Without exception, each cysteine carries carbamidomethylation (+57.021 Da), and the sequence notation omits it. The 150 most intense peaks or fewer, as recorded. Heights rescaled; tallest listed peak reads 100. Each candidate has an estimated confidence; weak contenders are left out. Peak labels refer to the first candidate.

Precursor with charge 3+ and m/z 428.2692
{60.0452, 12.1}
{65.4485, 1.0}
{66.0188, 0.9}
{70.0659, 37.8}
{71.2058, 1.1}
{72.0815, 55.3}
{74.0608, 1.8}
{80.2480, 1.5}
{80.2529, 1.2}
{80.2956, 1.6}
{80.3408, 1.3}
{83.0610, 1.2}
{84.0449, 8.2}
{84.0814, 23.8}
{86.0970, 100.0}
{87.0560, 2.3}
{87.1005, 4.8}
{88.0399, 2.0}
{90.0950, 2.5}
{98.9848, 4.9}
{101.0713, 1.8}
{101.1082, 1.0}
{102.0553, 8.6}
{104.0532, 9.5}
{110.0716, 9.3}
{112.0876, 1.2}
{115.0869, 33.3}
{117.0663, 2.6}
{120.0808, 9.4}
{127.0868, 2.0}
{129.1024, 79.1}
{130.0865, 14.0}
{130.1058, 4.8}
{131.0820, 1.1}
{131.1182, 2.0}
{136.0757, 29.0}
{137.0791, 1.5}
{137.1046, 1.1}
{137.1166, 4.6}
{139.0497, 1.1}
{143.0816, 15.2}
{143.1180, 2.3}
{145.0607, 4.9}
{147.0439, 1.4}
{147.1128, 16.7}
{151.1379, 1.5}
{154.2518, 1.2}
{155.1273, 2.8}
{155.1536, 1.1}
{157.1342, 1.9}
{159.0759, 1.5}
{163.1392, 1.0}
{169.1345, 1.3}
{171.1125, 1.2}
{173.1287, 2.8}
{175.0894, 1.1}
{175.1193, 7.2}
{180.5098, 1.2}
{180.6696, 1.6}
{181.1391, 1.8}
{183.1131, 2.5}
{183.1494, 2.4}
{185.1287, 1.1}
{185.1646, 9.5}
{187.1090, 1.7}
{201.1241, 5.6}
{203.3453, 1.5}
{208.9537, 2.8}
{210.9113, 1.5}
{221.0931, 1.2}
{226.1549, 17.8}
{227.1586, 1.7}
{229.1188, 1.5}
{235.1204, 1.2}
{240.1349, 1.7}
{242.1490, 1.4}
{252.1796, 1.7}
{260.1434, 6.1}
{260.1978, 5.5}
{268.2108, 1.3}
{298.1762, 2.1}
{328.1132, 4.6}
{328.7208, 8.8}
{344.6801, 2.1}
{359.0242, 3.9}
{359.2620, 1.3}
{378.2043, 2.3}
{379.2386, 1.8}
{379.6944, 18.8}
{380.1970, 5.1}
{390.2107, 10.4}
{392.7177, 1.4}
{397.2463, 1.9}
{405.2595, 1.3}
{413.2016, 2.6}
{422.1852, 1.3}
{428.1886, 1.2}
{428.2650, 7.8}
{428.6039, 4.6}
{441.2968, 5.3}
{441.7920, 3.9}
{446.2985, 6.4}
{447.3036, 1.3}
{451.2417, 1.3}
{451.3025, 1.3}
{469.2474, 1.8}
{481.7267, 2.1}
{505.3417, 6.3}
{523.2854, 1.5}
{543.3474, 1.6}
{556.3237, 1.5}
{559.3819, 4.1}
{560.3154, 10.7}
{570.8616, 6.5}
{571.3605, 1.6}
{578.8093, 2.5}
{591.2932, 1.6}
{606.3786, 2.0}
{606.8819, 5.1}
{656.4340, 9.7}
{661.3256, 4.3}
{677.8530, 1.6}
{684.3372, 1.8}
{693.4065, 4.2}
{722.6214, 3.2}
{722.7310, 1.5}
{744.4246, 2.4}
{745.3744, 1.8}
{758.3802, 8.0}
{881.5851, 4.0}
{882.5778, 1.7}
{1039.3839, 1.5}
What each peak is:
  147.1128 y1 +K
  74.0608 y1^2+
  260.1978 y2 +L
  359.2620 y3 +V
  446.2985 y4 +S
  559.3819 y5 +L
  656.4340 y6 +P
  328.7208 y6^2+
  881.5851 y8 +PK
  441.2968 y8^2+
  505.3417 y9^2+ +K
  570.8616 y10^2+ +M
  606.3786 y11^2+ +A
  143.0816 b2 +AA
  129.1024 y1-H2O
  130.0865 y1-NH3
  115.0869 a2
  173.1287 LS-CO internal
  183.1131 LS-H2O internal
  187.1090 SV internal
  201.1241 LS internal
  226.1549 KP internal
  260.1434 MK internal
  298.1762 PLS internal
  397.2463 PLSV internal
  451.3025 KPKP internal
  60.0452 imm. S
  70.0659 imm. P
  72.0815 imm. V
  84.0814 imm. K-NH3
  86.0970 imm. L/I
  101.1082 imm. K
  104.0532 imm. M
  87.1005 imm. L/I isotope
  130.1058 y1-H2O isotope
  227.1586 KP internal isotope
  447.3036 y4 isotope
  571.3605 y10^2+ isotope
What it could be:
1. AAMKPKPLSVLK - confident
Mods: none
Theoretical neutral mass: 1281.7843 Da
Precursor mass error: +1.2 ppm
Explained intensity: 63%
Organism: Homo sapiens
Observed mass: 1281.786 Da

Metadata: Origin (species): Homo sapiens. Sample conditions: strain: U2OS; material: cells; method: SILAC labelling, Q Exactive. Peptides were produced with trypsin as the protease. Fragmentation: HCD.